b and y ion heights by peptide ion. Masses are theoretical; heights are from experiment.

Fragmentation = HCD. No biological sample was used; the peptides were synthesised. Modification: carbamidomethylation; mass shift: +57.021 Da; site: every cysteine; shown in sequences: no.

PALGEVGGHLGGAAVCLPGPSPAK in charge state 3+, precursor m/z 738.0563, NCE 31
1) 147.113|8 = y1
2) 169.097|74 = b2
3) 218.150|2 = y2
4) 282.181|22 = b3
5) 315.203|19 = y3
6) 327.184|7 = y7(2+)
7) 339.203|6 = b4
8) 383.727|2 = y8(2+)
9) 402.235|1 = y4
10) 409.711|31 = b9(2+)
11) 463.742|1 = y9(2+)
12) 466.253|11 = b10(2+)
13) 468.245|10 = b5
14) 494.764|6 = b11(2+)
15) 499.287|7 = y5
16) 513.276|2 = y10(2+)
17) 523.275|11 = b12(2+)
18) 556.309|7 = y6
19) 558.793|25 = b13(2+)
20) 567.314|6 = b6
21) 594.312|31 = b14(2+)
22) 643.846|17 = b15(2+)
23) 653.362|100 = y7
24) 681.357|4 = b8
25) 723.862|9 = b16(2+)
26) 766.446|15 = y8
27) 794.917|2 = y17(2+)
28) 818.416|10 = b9
29) 823.428|10 = y18(2+)
30) 857.441|2 = b19(2+)
31) 872.962|8 = y19(2+)
32) 926.476|25 = y9
33) 931.500|2 = b10
34) 937.483|4 = y20(2+)
35) 949.483|3 = b21(2+)
36) 965.994|24 = y21(2+)
37) 988.521|2 = b11
38) 1022.536|29 = y22(2+)
39) 1025.545|13 = y10
40) 1058.054|16 = y23(2+)
41) 1096.582|10 = y11
42) 1116.580|3 = b13
43) 1167.619|4 = y12
44) 1187.617|6 = b14
45) 1224.641|6 = y13
46) 1281.662|25 = y14
47) 1286.685|5 = b15
48) 1394.746|7 = y15

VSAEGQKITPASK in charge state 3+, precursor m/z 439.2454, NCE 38
1) 147.113|35 = y1
2) 187.108|19 = b2
3) 201.621|1 = y4(2+)
4) 234.145|68 = y2
5) 305.182|16 = y3
6) 372.734|6 = y7(2+)
7) 402.235|100 = y4
8) 465.274|13 = y9(2+)
9) 503.282|44 = y5
10) 529.796|11 = y10(2+)
11) 565.314|12 = y11(2+)
12) 608.830|15 = y12(2+)
13) 616.366|28 = y6
14) 744.461|21 = y7
15) 872.520|4 = y8
16) 929.541|14 = y9
17) 1058.584|5 = y10

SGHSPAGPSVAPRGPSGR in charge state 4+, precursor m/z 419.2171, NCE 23
1) 233.606|2 = b5(2+)
2) 269.124|5 = b6(2+)
3) 282.120|3 = b3
4) 297.635|4 = b7(2+)
5) 346.162|9 = b8(2+)
6) 360.868|100 = y11(3+)
7) 363.704|24 = y7(2+)
8) 369.152|9 = b4
9) 379.876|20 = y12(3+)
10) 389.678|6 = b9(2+)
11) 399.222|43 = y8(2+)
12) 401.207|1 = b13(3+)
13) 439.212|2 = b10(2+)
14) 448.757|39 = y9(2+)
15) 464.916|1 = y15(3+)
16) 466.204|2 = b5
17) 492.273|88 = y10(2+)
18) 537.242|18 = b6
19) 540.799|40 = y11(2+)
20) 569.310|25 = y12(2+)
21) 594.263|42 = b7
22) 604.828|4 = y13(2+)
23) 778.348|2 = b9

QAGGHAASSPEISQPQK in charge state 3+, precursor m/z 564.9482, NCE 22
1) 147.113|7 = y1
2) 200.103|5 = b2
3) 297.143|5 = b7(2+)
4) 340.659|4 = b8(2+)
5) 350.703|14 = y6(2+)
6) 372.224|21 = y3
7) 384.175|9 = b9(2+)
8) 463.751|100 = y8(2+)
9) 497.223|21 = b11(2+)
10) 500.283|8 = y4
11) 507.267|10 = y9(2+)
12) 522.242|5 = b6
13) 553.765|10 = b12(2+)
14) 587.315|37 = y5
15) 597.281|4 = b13(2+)
16) 680.311|12 = b8
17) 700.399|21 = y6
18) 747.371|16 = y15(2+)
19) 767.343|20 = b9
20) 829.441|8 = y7
21) 926.494|21 = y8
22) 993.438|5 = b11

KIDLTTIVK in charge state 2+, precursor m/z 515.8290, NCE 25
1) 147.113|45 = y1
2) 242.186|21 = b2
3) 246.181|19 = y2
4) 357.213|16 = b3
5) 470.297|5 = b4
6) 561.361|7 = y5
7) 571.345|6 = b5
8) 672.393|14 = b6
9) 674.445|13 = y6
10) 785.477|20 = b7
11) 789.472|100 = y7
12) 884.545|26 = b8
13) 902.556|78 = y8

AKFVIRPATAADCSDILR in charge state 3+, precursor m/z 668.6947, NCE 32
1) 175.119|8 = y1
2) 200.139|18 = b2
3) 288.203|1 = y2
4) 347.208|7 = b3
5) 382.192|1 = y6(2+)
6) 401.287|10 = y3
7) 446.276|2 = b4
8) 492.803|1 = b9(2+)
9) 528.322|1 = b10(2+)
10) 563.840|1 = b11(2+)
11) 603.346|5 = y5
12) 621.354|1 = b12(2+)
13) 715.461|1 = b6
14) 723.362|4 = y13(2+)
15) 763.377|12 = y6
16) 779.904|17 = y14(2+)
17) 829.438|31 = y15(2+)
18) 878.404|8 = y7
19) 902.972|100 = y16(2+)
20) 949.441|4 = y8
21) 967.020|1 = y17(2+)
22) 984.599|1 = b9
23) 1020.478|2 = y9
24) 1055.636|1 = b10
25) 1121.526|1 = y10
26) 1126.673|1 = b11
27) 1289.615|6 = y12